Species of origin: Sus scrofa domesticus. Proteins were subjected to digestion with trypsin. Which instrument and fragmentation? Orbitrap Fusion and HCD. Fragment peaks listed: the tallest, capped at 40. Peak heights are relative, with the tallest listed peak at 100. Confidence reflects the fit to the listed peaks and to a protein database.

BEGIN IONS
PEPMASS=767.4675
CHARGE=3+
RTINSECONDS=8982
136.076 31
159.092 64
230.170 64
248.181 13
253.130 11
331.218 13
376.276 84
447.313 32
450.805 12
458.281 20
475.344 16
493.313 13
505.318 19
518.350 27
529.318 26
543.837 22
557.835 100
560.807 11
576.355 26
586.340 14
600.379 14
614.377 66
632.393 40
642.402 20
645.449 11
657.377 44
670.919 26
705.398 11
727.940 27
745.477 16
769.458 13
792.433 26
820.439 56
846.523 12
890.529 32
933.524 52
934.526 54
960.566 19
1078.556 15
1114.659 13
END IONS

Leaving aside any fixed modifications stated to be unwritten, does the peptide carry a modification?
Yes, it has a TMT 6/10/11-plex tag on the N-terminus, a TMT 6/10/11-plex tag on K1 and a TMT 6/10/11-plex tag on K15.

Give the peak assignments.
y1 +K[+229.1629] (376.28) | y2 +A (447.31) | y3 +A (518.35) | y4 +N (632.39) | y5 +L (745.48) | y6 +T (846.52) | y7 +N (960.57) | b5 2+ (493.31) | b6 +E (1114.66) | b6 2+ (557.84) | b7 2+ +L (614.38) | b8 2+ +I (670.92) | b9 2+ +N (727.94) | b10-H2O 2+ (769.46) | tag ion (230.17)

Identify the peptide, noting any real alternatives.
[+229.1629]-K[+229.1629]NNLGELINTLNAAK[+229.1629] [0.99]
Probable second peptide in the scan: [+229.1629]-TPSAAYLWVGTGASEAEK[+229.1629] (3+, m/z 766.08): y2 (505.32) | y3 (576.36) | b4 (586.34) | b5 (657.38) | y4 (705.40) | y5 (792.43) | b6 (820.44) | b7 (933.52) | y9 (1078.56)